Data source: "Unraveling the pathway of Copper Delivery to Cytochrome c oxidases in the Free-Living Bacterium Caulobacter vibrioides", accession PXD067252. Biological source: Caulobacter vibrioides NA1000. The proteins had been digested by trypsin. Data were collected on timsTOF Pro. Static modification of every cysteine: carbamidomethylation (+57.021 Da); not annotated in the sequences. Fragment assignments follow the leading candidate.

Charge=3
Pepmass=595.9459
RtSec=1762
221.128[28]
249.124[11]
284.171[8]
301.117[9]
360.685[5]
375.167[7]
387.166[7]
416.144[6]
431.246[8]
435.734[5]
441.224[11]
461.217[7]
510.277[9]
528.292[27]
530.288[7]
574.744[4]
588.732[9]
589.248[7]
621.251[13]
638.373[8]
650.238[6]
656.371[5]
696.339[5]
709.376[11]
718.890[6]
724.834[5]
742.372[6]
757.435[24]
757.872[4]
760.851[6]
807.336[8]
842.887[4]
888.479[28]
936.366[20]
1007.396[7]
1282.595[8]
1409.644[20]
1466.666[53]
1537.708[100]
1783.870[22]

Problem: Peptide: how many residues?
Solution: Length: 16 residues.

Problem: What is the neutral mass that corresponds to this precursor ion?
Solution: 1784.816 Da, the result of (m/z minus 1.00728) times 3.

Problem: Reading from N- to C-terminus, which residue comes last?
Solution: The residue is lysine (K).

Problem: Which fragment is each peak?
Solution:
y(2) +HK: 284.171
y(3) +F: 431.246
y(4) +P: 528.292
y(6) +TK: 757.435
y(7) +M: 888.479
y(12): 1409.644
y(13) +G: 1466.666
y(14) +A: 1537.708
y(15) 2+ +F: 842.887
b(2) +TF: 249.124
y(7)-H2O 2+: 435.734
y(13)-H2O 2+: 724.834
y(14)-NH3 2+: 760.851
b(12)-NH3 2+: 621.251
a(2): 221.128

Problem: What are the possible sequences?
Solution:
* TFAGGADDYMTKPFHK	99%

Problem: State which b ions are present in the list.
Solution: b2.

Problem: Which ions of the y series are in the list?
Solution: y2, y3, y4, y6, y7, y12, y13, y14 and y15.